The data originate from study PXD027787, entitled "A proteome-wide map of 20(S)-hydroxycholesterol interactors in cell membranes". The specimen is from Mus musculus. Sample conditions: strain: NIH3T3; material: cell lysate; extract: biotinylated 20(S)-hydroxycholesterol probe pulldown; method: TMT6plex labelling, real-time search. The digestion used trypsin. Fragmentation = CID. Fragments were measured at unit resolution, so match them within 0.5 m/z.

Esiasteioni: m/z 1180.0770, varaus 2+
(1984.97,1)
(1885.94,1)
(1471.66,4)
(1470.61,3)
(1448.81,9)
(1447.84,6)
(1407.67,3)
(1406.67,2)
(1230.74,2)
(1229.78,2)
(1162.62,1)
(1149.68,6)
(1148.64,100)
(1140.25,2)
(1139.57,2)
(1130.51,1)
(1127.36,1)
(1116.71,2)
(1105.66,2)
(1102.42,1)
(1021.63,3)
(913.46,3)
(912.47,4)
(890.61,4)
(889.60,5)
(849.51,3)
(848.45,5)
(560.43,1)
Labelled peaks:
y(3)	560.43
y(6)	889.60
y(9)	1229.78
y(11)	1447.84
b(7)	912.47
b(9)	1130.51
b(12)	1470.61
y(6) iso1	890.61
Putative peptide: [Acetyl]-M[Oxidation]ERPQPDSMPQDLSEALK[TMT6plex] [60%]
Precursor neutral mass: 2358.139 Da